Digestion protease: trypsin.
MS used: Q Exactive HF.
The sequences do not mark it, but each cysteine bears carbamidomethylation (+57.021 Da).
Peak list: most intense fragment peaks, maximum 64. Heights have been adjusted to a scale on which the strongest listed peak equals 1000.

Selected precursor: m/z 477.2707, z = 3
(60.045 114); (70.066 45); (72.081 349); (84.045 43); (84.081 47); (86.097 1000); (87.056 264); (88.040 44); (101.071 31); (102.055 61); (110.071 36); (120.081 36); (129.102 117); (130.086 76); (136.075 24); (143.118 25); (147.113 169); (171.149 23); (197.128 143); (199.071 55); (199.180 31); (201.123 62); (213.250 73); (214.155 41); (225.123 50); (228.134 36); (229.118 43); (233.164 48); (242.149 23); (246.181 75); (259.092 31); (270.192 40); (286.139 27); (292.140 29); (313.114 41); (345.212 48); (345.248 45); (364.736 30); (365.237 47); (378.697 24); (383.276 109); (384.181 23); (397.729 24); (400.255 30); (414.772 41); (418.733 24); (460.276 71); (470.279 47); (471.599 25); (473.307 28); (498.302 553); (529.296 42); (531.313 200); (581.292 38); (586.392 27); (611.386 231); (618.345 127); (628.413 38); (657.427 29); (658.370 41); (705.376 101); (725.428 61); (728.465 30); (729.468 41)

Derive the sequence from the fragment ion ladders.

The precursor appears at m/z 477.2707 with charge 3+; its neutral mass is 1428.790 Da.

y series, read from the C-terminus, beginning at water plus a proton (19.018):
y1 147.113: +128.095 = K
y2 246.181: +99.068 = V
y3 345.248: +99.067 = V
y4 460.276: +115.028 = D
y5 531.313: +71.037 = A
y6 618.345: +87.032 = S
y7 705.376: +87.031 = S
From: last y ion; to: whole peptide (MH+); difference: 724.42 = an unresolved gap

b ions read from the N-terminal end; the starting point is a proton (1.007):
b2 270.192: +269.185 = a gap (could be L/I + R, in either order)
b3 383.276: +113.084 = L/I
b4 498.302: +115.026 = D
b5 611.386: +113.084 = L/I
b6 725.428: +114.042 = N

Putting the steps together: [269.185]LDLNSSADVVK. This is not a full sequence. L is written for L/I.

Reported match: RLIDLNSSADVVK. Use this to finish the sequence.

269.185: RL, 269.185 by calculation
Peptide mass: 1428.794 Da (calculated).

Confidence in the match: almost certain
Peak labels: 147.11 y1, 246.18 y2, 345.25 y3, 460.28 y4, 531.31 y5, 618.35 y6, 705.38 y7, 270.19 b2, 383.28 b3, 498.30 b4, 611.39 b5, 725.43 b6, 129.10 y1-H2O, 130.09 y1-NH3, 397.73 b7-H2O++, 471.60 p-NH3+++, 201.12 ID-CO internal, 228.13 LN internal, 229.12 ID internal, 286.14 ADV internal, 60.05 imm. S, 72.08 imm. V, 84.08 imm. K-NH3, 86.10 imm. L/I, 87.06 imm. N, 88.04 imm. D
Further peaks fit a co-eluting peptide: QLEEVVAAIKPTK (3+, m/z 475.95): 242.15 b2, 345.21 y3, 473.31 y4, 586.39 y5, 657.43 y6, 728.47 y7